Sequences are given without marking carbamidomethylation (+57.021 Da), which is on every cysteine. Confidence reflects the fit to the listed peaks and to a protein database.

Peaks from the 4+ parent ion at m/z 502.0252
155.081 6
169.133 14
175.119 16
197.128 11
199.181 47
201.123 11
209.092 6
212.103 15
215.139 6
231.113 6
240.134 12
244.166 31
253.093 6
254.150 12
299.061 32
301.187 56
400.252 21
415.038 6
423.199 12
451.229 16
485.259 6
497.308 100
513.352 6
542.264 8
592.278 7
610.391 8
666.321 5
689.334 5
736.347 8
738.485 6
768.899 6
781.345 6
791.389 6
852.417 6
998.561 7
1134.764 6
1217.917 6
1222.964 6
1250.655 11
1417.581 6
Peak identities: y2+ (244.166); y3+ (301.187); y4+ (400.252); y5+ (497.308); y6+ (610.391); y7+ (738.485); y9+ (998.561); y11+ (1250.655); b11+++ (423.199); a2+ (199.181); internal-GP (155.081); internal-PV-CO (169.133); internal-PV (197.128); internal-HD (253.093); internal-PVG (254.150)
Ranked matches: {"LIDKDGIHDMEKLPVGPK": "90%"}
Elemental formula: C89H149N23O27S; Precursor error: +0.1 ppm; Intensity explained: 61%; Bond coverage: 8 of 17; Precursor neutral mass: 2004.072 Da; Order not fixed by the main ion series: L1-I7, H8-D9, M10-E11, P17-K18

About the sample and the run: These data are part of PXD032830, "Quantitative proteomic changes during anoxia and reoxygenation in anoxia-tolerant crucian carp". Experimental condition: organism: Carassius carassius. The sample was digested using trypsin. Source instrument: Q Exactive.